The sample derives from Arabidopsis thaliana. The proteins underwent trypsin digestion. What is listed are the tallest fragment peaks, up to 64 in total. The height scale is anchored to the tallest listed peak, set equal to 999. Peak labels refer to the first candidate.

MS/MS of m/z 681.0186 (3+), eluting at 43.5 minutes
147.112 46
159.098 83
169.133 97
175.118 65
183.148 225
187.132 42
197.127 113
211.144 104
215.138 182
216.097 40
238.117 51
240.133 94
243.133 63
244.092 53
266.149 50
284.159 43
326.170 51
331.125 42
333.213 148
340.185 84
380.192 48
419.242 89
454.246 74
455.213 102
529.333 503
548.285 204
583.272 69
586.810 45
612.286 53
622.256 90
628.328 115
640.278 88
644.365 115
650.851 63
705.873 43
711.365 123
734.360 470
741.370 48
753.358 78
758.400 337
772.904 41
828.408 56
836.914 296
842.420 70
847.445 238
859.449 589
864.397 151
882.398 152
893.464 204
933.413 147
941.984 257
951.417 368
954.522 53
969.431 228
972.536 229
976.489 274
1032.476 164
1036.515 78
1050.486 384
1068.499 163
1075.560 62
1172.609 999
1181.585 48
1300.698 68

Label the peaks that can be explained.
175.118: y(1) +R
419.242: y(3) +MI
548.285: y(4) +E
734.360: y(5) +W
847.445: y(6) +I
976.489: y(7) +E
1075.560: y(8) +V
1172.609: y(9) +P
586.810: y(9) 2+
1300.698: y(10) +K
650.851: y(10) 2+
836.914: y(13) 2+ +EDQ
893.464: y(14) 2+ +L
941.984: y(15) 2+ +P
628.328: y(15) 3+
705.873: y(11)-H2O 2+
828.408: y(13)-NH3 2+
238.117: b(3)-H2O
326.170: int PVE
340.185: int PLE
455.213: int PLED
583.272: int PLEDQ
711.365: int PLEDQK

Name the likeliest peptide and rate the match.
GTPLEDQKPVEIWEMIR
Match confidence: near certain
Apparently also in the isolation window: ELMEHLESVLTNDPVSVK (3+, m/z 680.68): y(1) 147.112, b(2) 243.133, y(3) 333.213, y(5) 529.333, b(5) 640.278, b(6) 753.358, y(7) 758.400, y(8) 859.449, b(7) 882.398, b(8) 969.431, y(9) 972.536, b(9) 1068.499, b(10) 1181.585